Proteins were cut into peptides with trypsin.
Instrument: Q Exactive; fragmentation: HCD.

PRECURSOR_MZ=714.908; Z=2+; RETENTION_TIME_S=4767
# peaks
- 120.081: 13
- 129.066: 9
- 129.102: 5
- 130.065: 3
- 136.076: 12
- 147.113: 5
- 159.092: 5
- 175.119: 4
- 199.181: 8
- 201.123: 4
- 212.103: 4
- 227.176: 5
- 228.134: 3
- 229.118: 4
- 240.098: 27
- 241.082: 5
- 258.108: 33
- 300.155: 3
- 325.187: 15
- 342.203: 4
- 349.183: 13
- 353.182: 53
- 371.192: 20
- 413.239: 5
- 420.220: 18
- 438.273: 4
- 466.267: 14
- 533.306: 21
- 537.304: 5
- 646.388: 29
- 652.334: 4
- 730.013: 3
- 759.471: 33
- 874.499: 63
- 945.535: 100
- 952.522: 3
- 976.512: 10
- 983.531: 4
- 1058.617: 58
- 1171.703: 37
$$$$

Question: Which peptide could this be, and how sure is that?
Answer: EQLLADILLASSR
Probability: 0.99

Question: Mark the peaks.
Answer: 175.119 = y1, 199.181 = LL-CO internal, 201.123 = DI-CO internal, 227.176 = LL internal, 229.118 = DI internal, 240.098 = b2-H2O, 241.082 = b2-NH3, 258.108 = b2, 300.155 = LAD internal, 342.203 = DIL internal, 349.183 = y3, 353.182 = b3-H2O, 371.192 = b3, 413.239 = LLAD internal, 420.220 = y4, 466.267 = b4-H2O, 533.306 = y5, 537.304 = b5-H2O, 646.388 = y6, 652.334 = b6-H2O, 759.471 = y7, 874.499 = y8, 945.535 = y9, 1058.617 = y10, 1171.703 = y11